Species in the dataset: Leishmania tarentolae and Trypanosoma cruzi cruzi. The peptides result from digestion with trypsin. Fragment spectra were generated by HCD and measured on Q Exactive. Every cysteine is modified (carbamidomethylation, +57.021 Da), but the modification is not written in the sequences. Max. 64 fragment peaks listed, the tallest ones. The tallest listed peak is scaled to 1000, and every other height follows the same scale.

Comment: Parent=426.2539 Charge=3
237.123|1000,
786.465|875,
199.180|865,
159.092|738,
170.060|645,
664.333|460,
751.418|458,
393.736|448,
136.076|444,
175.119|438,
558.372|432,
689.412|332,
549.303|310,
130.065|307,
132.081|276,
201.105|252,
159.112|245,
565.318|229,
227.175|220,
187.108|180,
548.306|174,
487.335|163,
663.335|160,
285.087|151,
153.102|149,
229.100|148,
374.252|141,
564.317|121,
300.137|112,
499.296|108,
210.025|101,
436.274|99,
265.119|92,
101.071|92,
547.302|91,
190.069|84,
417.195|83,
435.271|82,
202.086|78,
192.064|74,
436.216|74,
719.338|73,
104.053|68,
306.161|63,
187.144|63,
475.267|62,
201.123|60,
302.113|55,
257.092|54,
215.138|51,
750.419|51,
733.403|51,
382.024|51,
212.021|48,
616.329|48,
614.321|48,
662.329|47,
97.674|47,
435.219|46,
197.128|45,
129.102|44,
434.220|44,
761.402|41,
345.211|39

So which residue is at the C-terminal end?
Residue: arginine (R).

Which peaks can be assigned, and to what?
175.119 = y1, 374.252 = y3, 487.335 = y4, 558.372 = y5, 689.412 = y6, 345.211 = y6^2, 786.465 = y7, 393.736 = y7^2, 475.267 = y8^2, 227.175 = b2, 199.180 = a2, 300.137 = PMA internal, 104.053 = imm(M), 136.076 = imm(Y)

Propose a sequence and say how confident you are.
LLTYPMALAKR (near certain)

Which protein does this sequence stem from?
Uncharacterized protein (LtaPh_1503300, A0A640KHI2, Leishmania tarentolae), residues 27 to 37.